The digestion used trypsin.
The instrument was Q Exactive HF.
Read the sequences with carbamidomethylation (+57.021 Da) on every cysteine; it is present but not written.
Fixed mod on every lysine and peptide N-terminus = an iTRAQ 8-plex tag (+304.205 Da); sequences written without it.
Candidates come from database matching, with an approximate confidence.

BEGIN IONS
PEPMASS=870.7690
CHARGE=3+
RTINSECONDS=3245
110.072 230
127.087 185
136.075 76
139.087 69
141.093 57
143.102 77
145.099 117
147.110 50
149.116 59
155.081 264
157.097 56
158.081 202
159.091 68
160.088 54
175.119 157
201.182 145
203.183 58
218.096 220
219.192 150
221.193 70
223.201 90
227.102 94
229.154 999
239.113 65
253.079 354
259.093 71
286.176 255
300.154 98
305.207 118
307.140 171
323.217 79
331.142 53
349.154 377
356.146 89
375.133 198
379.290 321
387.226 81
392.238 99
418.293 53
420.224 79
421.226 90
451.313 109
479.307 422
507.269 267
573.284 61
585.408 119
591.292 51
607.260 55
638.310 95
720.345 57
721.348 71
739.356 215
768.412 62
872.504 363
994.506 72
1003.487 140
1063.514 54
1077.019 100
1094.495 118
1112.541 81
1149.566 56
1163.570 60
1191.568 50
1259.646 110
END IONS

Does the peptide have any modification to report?
No.

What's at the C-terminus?
L/I, that is, leucine or isoleucine.

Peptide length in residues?
Length: 21 residues.

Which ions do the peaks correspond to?
- y2 +PL, 229.154
- y3 +G, 286.176
- y4 +T, 387.226
- b1 +S, 392.238
- b2 +D, 507.269
- b3 +M, 638.310
- b4 +T, 739.356
- b7 +PEE, 1094.495
- b15 2+, 1003.487
- b16 2+ +F, 1077.019
- b17 2+ +A, 1112.541
- b19 2+ +TG, 1191.568
- b4-H2O, 721.348
- PEE internal, 356.146

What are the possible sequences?
SDMTPEELAALEREEFATGPL (prob. 99%)

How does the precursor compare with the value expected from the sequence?
The calculated m/z comes out at 870.7685, for an error of +0.5 ppm.

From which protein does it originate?
Probable small nuclear ribonucleoprotein Sm D2 (C7M84_005998, A0A423TG80), residues 262 to 282.